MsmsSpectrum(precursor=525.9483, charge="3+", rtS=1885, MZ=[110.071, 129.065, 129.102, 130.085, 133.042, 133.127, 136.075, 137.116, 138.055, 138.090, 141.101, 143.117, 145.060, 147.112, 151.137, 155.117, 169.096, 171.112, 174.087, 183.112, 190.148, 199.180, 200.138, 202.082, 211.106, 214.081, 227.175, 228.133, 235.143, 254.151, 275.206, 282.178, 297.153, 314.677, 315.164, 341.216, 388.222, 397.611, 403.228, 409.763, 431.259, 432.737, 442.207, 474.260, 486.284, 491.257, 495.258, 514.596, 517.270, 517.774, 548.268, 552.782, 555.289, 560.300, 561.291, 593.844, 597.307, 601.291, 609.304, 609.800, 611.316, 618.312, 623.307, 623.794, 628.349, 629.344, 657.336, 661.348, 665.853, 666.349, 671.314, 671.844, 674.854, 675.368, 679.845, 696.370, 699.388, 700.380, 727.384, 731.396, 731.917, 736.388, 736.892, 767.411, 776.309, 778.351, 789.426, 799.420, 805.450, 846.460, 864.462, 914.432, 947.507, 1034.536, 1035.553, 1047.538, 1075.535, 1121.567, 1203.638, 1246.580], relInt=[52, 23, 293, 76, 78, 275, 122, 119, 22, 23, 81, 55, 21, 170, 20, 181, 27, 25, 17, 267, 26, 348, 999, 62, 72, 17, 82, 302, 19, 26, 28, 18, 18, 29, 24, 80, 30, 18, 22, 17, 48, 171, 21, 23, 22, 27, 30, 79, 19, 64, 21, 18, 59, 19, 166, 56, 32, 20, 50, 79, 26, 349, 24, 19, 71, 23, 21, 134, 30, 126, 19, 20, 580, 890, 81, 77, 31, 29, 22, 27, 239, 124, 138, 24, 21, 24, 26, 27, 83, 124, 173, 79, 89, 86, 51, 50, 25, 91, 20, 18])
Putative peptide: NLLNSSTGKTENGLK
Confidence in the match: very strong
Alternatives: -
Modifications: none; Molecular formula: C65H114N20O25; Monoisotopic mass: 1574.8264 Da; Precursor error: -2.1 ppm; Share of listed intensity explained: 50%; Organism: Homo sapiens; Neutral mass: 1574.823 Da; Residues the ladder does not order: G8-K9, N12-L14
Fragment assignments: 147.112 (y1+), 431.259 (y4+), 560.300 (y5+), 661.348 (y6+), 846.460 (y8+), 947.507 (y9+), 474.260 (y9++), 1034.536 (y10+), 517.774 (y10++), 1121.567 (y11+), 561.291 (y11++), 618.312 (y12++), 674.854 (y13++), 731.396 (y14++), 228.133 (b2+), 341.216 (b3+), 129.102 (y1-H2O+), 130.085 (y1-NH3+), 552.782 (y11-NH3++), 609.304 (y12-H2O++), 609.800 (y12-NH3++), 665.853 (y13-H2O++), 211.106 (b2-NH3+), 611.316 (b6-H2O+), 200.138 (a2+), 143.117 (int(GL-CO)), 171.112 (int(GL)), 174.087 (int(NS-CO)), 199.180 (int(LL-CO)), 202.082 (int(NS)), 227.175 (int(LL)), 297.153 (int(LNS-H2O)), 315.164 (int(LNS))

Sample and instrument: Organism: Homo sapiens. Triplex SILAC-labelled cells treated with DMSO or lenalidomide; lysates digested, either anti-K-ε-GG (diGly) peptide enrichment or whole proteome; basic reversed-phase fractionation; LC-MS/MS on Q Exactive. Proteins were digested with trypsin. The experiment used HCD for fragmentation.